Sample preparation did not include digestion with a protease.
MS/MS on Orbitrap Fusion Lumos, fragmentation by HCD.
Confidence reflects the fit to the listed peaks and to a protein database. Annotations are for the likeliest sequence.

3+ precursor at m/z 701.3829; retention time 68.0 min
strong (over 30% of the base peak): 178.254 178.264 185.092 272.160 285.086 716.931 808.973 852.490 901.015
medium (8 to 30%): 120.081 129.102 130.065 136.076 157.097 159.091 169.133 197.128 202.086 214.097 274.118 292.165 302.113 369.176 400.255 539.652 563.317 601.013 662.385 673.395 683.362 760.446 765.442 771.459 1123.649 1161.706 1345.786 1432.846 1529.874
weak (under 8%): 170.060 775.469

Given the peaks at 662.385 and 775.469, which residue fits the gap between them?
The separation is 113.084, consistent with leucine or isoleucine (L/I) at residue mass 113.084.

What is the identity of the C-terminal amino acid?
Glycine (G)

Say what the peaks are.
ion	m/z
imm Y	136.076
y2-H2O	157.097
imm W	159.091
int PV-CO	169.133
int PS	185.092
int PV	197.128
y3	272.160
a2	274.118
int YK	292.165
b2	302.113
int PSPS	369.176
y4	400.255
y5	563.317
y17 3+	601.013
y6	662.385
y13 2+	716.931
y14 2+	760.446
y7	775.469
y15 2+	808.973
y16 2+	852.490
y17 2+	901.015
y10	1123.649
y13	1432.846

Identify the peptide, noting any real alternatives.
#1 WDPSPSPVLGYKIVYKPVG: 0.99